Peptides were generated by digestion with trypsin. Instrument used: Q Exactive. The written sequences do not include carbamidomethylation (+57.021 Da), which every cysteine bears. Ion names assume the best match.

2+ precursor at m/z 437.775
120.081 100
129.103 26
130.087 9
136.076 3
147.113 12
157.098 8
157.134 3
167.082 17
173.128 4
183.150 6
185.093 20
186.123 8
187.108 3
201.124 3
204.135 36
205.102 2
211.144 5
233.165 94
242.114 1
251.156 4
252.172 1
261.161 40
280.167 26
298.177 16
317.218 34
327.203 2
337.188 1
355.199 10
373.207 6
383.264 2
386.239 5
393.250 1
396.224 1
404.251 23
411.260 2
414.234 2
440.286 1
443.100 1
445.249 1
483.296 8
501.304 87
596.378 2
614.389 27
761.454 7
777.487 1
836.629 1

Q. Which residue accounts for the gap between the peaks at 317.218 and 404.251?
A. The peaks are 87.033 apart, matching serine (S) with residue mass 87.032.

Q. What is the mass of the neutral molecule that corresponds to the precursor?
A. A neutral mass of 873.535 Da follows from (m/z − 1.00728) × 2.

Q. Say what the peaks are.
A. imm(F) = 120.08 | y1-H2O = 129.10 | y1-NH3 = 130.09 | y1 = 147.11 | PS-CO internal = 157.10 | PS-H2O internal = 167.08 | SL-CO internal = 173.13 | LP-CO internal = 183.15 | PS internal = 185.09 | y2-H2O = 186.12 | y2-NH3 = 187.11 | SL internal = 201.12 | y2 = 204.14 | LP internal = 211.14 | a2 = 233.17 | y5++ = 251.16 | b2 = 261.16 | LPS-H2O internal = 280.17 | LPS internal = 298.18 | y3 = 317.22 | PSLG internal = 355.20 | y4-H2O = 386.24 | y4 = 404.25 | LPSL internal = 411.26 | y5-H2O = 483.30 | y5 = 501.30 | y6-H2O = 596.38 | y6 = 614.39 | y7 = 761.45

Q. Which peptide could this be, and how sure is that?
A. IFLPSLGK (99%)

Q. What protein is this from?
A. Outer membrane lipoprotein-sorting protein (FUT82_07070, A0AAE6ITR9, Treponema phagedenis), residues 102 to 109 (shared; other genes: 1).

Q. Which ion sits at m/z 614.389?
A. m/z 614.389 is y6: the last 6 residues (LPSLGK), charge 1+.

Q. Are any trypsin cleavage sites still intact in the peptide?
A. None.

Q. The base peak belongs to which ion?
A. The ion at m/z 120.081 is imm(F), corresponding to the immonium ion of phenylalanine.